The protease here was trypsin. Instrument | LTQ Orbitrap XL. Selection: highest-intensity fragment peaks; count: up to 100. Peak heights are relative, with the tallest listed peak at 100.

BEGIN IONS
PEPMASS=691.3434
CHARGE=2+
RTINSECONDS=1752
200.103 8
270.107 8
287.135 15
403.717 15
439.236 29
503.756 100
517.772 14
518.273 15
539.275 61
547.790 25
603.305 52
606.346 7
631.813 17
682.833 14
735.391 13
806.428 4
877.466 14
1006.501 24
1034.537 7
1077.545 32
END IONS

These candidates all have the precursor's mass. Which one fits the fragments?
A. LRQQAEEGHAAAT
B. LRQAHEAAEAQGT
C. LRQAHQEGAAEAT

Pick B, LRQAHEAAEAQGT.

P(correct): 99%
Fragment matches: 503.756 b9(2+); 539.275 b10(2+); 603.305 b11(2+); 1077.545 b10; 439.236 b8(2+); 1006.501 b9; 631.813 b12(2+); 403.717 b7(2+); 287.135 y3-18; 682.833 parent-17(2+); 877.466 b8; 735.391 b6; 200.103 QA internal; 606.346 b5; 806.428 b7